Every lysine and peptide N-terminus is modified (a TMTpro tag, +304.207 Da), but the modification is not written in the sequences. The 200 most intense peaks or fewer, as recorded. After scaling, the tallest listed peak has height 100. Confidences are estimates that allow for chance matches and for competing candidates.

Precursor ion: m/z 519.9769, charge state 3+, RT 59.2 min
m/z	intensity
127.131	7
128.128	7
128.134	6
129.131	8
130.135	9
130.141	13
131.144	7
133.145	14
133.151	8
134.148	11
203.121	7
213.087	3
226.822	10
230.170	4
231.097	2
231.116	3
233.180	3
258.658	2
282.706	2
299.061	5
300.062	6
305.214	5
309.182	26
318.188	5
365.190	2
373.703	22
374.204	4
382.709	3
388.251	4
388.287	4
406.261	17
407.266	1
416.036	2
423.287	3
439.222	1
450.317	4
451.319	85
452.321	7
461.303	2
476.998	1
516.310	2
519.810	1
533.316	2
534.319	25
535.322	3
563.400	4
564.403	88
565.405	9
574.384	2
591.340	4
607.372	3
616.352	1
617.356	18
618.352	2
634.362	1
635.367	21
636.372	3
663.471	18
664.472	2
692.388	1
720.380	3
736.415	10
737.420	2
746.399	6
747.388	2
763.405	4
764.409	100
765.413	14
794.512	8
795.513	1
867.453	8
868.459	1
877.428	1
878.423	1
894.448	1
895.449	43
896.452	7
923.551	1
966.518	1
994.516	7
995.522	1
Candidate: TQTEMVLK (very high)
Modified residues: only the fixed ones
Molecular formula: C56[13C]14H122N12[15N]4O20S
Theoretical neutral mass: 1556.9093 Da
Precursor mass error: -0.3 ppm
Share of listed intensity explained: 82%
Bonds covered: 7 of 7
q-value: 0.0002
Source protein: Putative translation initiation inhibitor (tdcF, Q6MM76)
Position in protein: 49-56
Precursor neutral mass: 1556.909 Da
Stretches of unproven order: none
Matched peaks:
- tag reporter, 127.131
- tag reporter, 128.128
- tag reporter, 128.134
- tag reporter, 129.131
- tag reporter, 130.135
- tag reporter, 130.141
- tag reporter, 131.144
- tag reporter, 133.145
- tag reporter, 133.151
- tag reporter, 134.148
- internal MV-CO, 203.121
- internal TE-H2O, 213.087
- internal TE, 231.097
- internal MV, 231.116
- y2^2+, 282.706
- whole tag, 305.214
- b1, 406.261
- b1 M+1, 407.266
- y1, 451.319
- y1 M+1, 452.321
- b2-H2O, 516.310
- b2, 534.319
- b2 M+1, 535.322
- y2, 564.403
- y2 M+1, 565.405
- a3, 607.372
- b3-H2O, 617.356
- b3, 635.367
- b3 M+1, 636.372
- y3, 663.471
- y3 M+1, 664.472
- a4, 736.415
- a4 M+1, 737.420
- b4-H2O, 746.399
- b4-NH3, 747.388
- b4, 764.409
- b4 M+1, 765.413
- y4, 794.512
- y4 M+1, 795.513
- a5, 867.453
- a5 M+1, 868.459
- b5, 895.449
- b5 M+1, 896.452
- y5, 923.551
- a6, 966.518
- b6, 994.516
- b6 M+1, 995.522

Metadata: The sample is from Bdellovibrio bacteriovorus HD100. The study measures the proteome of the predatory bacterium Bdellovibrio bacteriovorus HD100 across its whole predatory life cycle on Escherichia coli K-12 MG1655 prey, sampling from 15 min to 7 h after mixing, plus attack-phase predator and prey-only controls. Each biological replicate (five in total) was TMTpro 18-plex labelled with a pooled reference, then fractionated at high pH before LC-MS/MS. The sample: strain: HD100 and K-12 MG1655; material: cell pellet; genotype: wild type; medium: Ca/HEPES buffer. The proteins had been digested by trypsin. The mass spectrometer was Orbitrap Fusion Lumos.